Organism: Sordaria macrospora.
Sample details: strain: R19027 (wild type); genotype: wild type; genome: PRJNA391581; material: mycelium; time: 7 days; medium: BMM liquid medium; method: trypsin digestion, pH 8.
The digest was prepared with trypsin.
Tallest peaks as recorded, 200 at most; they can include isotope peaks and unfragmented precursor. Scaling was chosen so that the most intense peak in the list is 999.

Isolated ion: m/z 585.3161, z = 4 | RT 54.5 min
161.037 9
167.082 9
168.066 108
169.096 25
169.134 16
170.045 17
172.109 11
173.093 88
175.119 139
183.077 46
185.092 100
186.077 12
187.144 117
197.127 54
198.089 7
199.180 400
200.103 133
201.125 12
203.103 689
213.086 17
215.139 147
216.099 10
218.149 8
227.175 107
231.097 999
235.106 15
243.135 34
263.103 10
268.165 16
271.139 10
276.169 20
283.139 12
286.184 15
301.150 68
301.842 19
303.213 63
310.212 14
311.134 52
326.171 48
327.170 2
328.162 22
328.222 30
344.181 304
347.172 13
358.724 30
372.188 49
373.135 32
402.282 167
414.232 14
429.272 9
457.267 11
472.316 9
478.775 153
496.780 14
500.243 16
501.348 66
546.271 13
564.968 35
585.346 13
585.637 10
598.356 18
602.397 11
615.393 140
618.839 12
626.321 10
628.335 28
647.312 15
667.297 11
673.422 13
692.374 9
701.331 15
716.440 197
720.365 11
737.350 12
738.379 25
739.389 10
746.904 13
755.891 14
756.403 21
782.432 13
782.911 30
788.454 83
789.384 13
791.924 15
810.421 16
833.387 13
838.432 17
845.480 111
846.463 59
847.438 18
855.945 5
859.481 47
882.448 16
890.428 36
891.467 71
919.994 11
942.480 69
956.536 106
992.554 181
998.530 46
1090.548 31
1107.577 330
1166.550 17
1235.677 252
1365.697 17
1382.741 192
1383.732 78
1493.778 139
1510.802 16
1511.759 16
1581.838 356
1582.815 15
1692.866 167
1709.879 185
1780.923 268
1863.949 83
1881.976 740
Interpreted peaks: y1 = 175.119, y2 = 303.213, y3 = 402.282, y4 = 501.348, y5 = 615.393, y6 = 716.440, y6^2+ = 358.724, y7 = 845.480, y8 = 992.554, y8^2+ = 496.780, y9 = 1107.577, y10 = 1235.677, y11 = 1382.741, y12 = 1510.802, y13 = 1581.838, y14 = 1709.879, y15 = 1780.923, y16 = 1881.976, b2 = 231.097, b3 = 344.181, b4 = 457.267, y2-NH3 = 286.184, y9-NH3 = 1090.548, y12-H2O^2+ = 746.904, y13-NH3^2+ = 782.911, y14-NH3 = 1692.866, y15-NH3^2+ = 882.448, y16-H2O = 1863.949, b2-H2O = 213.086, b3-H2O = 326.171, b13-H2O^2+ = 738.379, a2 = 203.103, a4 = 429.272, int AQ-CO = 172.109, int TA = 173.093, int IT-CO = 187.144, int IT-H2O = 197.127, int TN-H2O = 198.089, int LI-CO = 199.180, int AQ = 200.103, int IT = 215.139, int TN = 216.099, int LI = 227.175, int DF-CO = 235.106, int EL = 243.135, int DF = 263.103, int AQA = 271.139, int FK = 276.169, int TAQ-H2O = 283.139, int TAQ = 301.150, int LIT-H2O = 310.212, int QAQ = 328.162, int LIT = 328.222, int AQF = 347.172, int TAQA = 372.188, int ITAQ = 414.232
Rank 1: TELITAQAQFKDFETNVVKR
Conf.: almost certain, 99%
Other possibilities: none close
PTMs: none | Precursor mass error: +1.0 ppm | Explained intensity: 80% | Bonds covered: 18 of 19 | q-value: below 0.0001 | Observed mass: 2337.235 Da